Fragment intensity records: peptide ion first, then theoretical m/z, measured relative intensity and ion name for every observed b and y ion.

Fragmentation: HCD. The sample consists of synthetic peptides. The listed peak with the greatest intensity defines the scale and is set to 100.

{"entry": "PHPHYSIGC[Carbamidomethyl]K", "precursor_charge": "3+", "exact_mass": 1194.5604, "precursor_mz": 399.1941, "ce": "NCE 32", "data": {"147.113": [17, "y1+"],"235.119": [100, "b2+"],"307.143": [15, "y2+"],"316.651": [3, "b5++"],"364.165": [33, "y3+"],"432.705": [23, "y7++"],"469.231": [15, "b4+"],"477.249": [16, "y4+"],"481.232": [18, "y8++"],"564.281": [30, "y5+"],"727.344": [25, "y6+"],"864.403": [10, "y7+"],"961.456": [4, "y8+"]}}

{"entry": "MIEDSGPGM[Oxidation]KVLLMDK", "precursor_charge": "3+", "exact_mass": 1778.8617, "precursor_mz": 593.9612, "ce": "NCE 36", "data": {"147.113": [59, "y1+"],"245.132": [36, "b2+"],"262.140": [100, "y2+"],"393.180": [68, "y3+"],"506.264": [45, "y4+"],"574.314": [29, "y10++"],"602.825": [20, "y11++"],"619.348": [33, "y5+"],"646.341": [34, "y12++"],"703.855": [18, "y13++"],"718.417": [29, "y6+"],"759.872": [13, "b14++"],"768.376": [22, "y14++"],"824.918": [5, "y15++"],"846.512": [20, "y7+"],"993.547": [4, "y8+"]}}

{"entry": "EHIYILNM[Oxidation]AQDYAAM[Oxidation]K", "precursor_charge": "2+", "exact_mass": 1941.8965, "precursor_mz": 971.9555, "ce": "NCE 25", "data": {"267.109": [80, "b2+"],"294.148": [22, "y2+"],"365.185": [25, "y3+"],"380.193": [99, "b3+"],"436.222": [15, "y4+"],"543.256": [47, "b4+"],"599.286": [27, "y5+"],"644.289": [54, "y11++"],"656.340": [75, "b5+"],"769.424": [30, "b6+"],"842.371": [17, "y7+"],"913.408": [25, "y8+"],"1174.487": [82, "y10+"],"1287.571": [100, "y11+"],"1563.718": [22, "y13+"]}}